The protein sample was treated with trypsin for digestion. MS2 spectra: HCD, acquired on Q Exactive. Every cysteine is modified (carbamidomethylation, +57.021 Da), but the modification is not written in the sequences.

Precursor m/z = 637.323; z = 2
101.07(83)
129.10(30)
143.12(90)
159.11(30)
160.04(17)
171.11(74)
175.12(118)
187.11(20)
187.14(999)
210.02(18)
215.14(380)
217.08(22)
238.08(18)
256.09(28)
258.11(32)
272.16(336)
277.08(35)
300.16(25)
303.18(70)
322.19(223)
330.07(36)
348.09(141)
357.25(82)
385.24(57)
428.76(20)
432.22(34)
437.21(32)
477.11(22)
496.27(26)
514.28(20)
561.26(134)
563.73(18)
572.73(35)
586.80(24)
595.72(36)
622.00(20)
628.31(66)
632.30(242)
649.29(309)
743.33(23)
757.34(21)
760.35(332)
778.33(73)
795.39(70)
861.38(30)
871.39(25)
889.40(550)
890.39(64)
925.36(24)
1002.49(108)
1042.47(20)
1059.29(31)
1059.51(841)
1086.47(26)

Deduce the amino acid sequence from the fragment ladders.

Since the precursor at m/z 637.323 has charge 2+, its neutral mass is 1272.631 Da.

y-ion ladder, read starting at the C-terminus, from H2O plus a proton (19.018):
y1 175.12: +156.10 = R
y2 303.18: +128.06 = Q
y3 432.22: +129.04 = E
y4 561.26: +129.04 = E
y5 632.30: +71.04 = A
y6 760.35: +128.05 = Q
y7 889.40: +129.05 = E
y8 1002.49: +113.09 = L/I
y9 1059.51: +57.02 = G
Subtract the last y ion from the whole peptide (MH+): 214.13 = maybe L/I + T; order not shown

b ladder, read from the N-terminal end, beginning with a proton (1.007):
b2 215.14: +214.13 = maybe L/I + T; order not shown
b3 272.16: +57.02 = G
b4 385.24: +113.08 = L/I
b5 514.28: +129.04 = E

So far the sequence reads <gap 214.13>GLEQAEEQR, with masses in place of the unread parts. L stands for leucine or isoleucine, which have the same mass.

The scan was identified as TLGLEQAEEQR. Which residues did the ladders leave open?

- TL: calculated 214.132, observed 214.13
The peptide's calculated mass is 1272.631 Da.

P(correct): 99%
Marked peaks: 175.12 y1; 303.18 y2; 432.22 y3; 561.26 y4; 632.30 y5; 760.35 y6; 889.40 y7; 1002.49 y8; 1059.51 y9; 586.80 y10^2; 215.14 b2; 272.16 b3; 385.24 b4; 514.28 b5; 743.33 y6-NH3; 871.39 y7-H2O; 1042.47 y9-NH3; 496.27 b5-H2O; 187.14 a2; 357.25 a4; 628.31 p-H2O^2; 143.12 internal LG-CO; 171.11 internal LG; 258.11 internal EQ; 300.16 internal GLE; 101.07 immonium Q